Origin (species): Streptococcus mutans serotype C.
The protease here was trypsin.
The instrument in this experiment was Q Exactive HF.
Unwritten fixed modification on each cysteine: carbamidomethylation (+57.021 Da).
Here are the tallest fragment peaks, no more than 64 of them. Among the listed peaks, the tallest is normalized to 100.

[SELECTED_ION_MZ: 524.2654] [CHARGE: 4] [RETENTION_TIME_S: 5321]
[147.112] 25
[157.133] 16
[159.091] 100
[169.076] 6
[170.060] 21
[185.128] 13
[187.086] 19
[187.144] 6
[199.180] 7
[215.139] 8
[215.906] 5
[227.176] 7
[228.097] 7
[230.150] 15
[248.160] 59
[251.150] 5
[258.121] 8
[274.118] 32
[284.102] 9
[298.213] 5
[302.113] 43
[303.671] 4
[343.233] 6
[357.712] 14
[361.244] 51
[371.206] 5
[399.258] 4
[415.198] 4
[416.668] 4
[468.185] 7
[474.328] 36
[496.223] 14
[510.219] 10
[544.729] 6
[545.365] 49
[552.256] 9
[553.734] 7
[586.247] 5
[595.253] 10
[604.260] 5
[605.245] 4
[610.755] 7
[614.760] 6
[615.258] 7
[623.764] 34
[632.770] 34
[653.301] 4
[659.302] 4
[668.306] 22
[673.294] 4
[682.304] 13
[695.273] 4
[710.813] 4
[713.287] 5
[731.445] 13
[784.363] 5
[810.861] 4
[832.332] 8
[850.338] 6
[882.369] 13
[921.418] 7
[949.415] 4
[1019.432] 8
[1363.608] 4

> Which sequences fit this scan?
DWIHTNDHSTGVWAILTK [almost certain]

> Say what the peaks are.
ion	m/z
y1 +K	147.112
y2 +T	248.160
y3 +L	361.244
y4 +I	474.328
y5 +A	545.365
y6 +W	731.445
b2 +DW	302.113
b3 +I	415.198
b4 +H	552.256
b5 +T	653.301
b7 +ND	882.369
b8 +H	1019.432
b8(2+)	510.219
b9(2+) +S	553.734
b10(2+) +T	604.260
b11(2+) +G	632.770
b12 +V	1363.608
b12(2+)	682.304
b14(2+) +WA	810.861
y2-H2O	230.150
y3-H2O	343.233
y6-NH3(2+)	357.712
b2-H2O	284.102
b9-H2O(2+)	544.729
b10-H2O(2+)	595.253
b11-H2O(2+)	623.764
b12-H2O(2+)	673.294
a2	274.118
int AI-CO	157.133
int AI	185.128
int LT-CO	187.144
int IL-CO	199.180
int LT	215.139
int IL	227.176
int IH	251.150
int WA	258.121
int AIL	298.213
int WAI	371.206
int AILT	399.258
int HTND	468.185
immonium W	159.091

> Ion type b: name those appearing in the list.
b2, b3, b4, b5, b7, b8, b9, b10, b11, b12 and b14.

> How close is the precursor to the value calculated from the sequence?
The mass error is -0.3 ppm, as the calculated m/z is 524.2655.